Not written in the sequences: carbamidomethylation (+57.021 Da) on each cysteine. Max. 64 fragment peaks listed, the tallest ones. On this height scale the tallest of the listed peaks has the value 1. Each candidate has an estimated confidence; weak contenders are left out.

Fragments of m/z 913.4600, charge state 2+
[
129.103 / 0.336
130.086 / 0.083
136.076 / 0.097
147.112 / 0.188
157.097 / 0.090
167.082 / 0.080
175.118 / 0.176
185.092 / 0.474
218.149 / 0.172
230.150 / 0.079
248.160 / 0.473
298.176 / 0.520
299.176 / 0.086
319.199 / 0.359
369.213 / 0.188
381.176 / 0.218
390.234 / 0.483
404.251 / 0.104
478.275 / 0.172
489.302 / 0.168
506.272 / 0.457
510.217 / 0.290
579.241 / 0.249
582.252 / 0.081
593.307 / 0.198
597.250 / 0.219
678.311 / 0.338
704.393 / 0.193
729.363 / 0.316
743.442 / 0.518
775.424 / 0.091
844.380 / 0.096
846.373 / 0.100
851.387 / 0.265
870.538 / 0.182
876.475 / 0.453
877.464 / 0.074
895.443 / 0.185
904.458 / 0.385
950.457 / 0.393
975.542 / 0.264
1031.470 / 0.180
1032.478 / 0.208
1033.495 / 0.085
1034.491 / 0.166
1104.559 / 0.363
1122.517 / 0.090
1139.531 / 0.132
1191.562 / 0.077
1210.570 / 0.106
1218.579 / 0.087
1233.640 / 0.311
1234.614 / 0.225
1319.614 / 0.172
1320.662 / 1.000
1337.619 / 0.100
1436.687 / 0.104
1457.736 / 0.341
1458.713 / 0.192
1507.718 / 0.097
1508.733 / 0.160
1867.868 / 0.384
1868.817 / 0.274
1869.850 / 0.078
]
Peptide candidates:
  [Acetyl]-AALAHSEEVTASQVAATK (prob. 0.90)
PTMs: acetylation on the N-terminus | Chemical formula: C77H128N22O29 | Matched intensity: 62% | Backbone bonds with an ion: 14 of 17 | Organism: Homo sapiens | Neutral mass: 1824.905 Da
Peak assignments: 129.103 y1-18; 130.086 y1-17; 147.112 y1; 157.097 a2; 167.082 b2-18; 185.092 b2; 230.150 y2-18; 248.160 y2; 298.176 b3; 319.199 y3; 369.213 b4; 390.234 y4; 478.275 a5; 489.302 y5; 506.272 b5; 593.307 b6; 704.393 y7; 729.363 y14(2+); 775.424 y8; 851.387 b8; 876.475 y9; 904.458 parent-18(2+); 950.457 b9; 975.542 y10; 1033.495 b10-18; 1191.562 b12-18; 1233.640 y12; 1319.614 b13-18; 1320.662 y13; 1337.619 b13; 1436.687 b14; 1457.736 y14; 1507.718 b15; 1508.733 b15 iso1

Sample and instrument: Sample origin: Homo sapiens. Recorded for this sample: strain: OVISE; material: cultured cells; genotype: ARID1A mutant with tet-inducible wild-type ARID1A; treatment: doxycycline (ARID1A induction); dose: 1 µg/ml; time: 96 h; medium: RPMI 1640 with 10% fetal calf serum. The sample was digested using trypsin. The fragments were produced by HCD.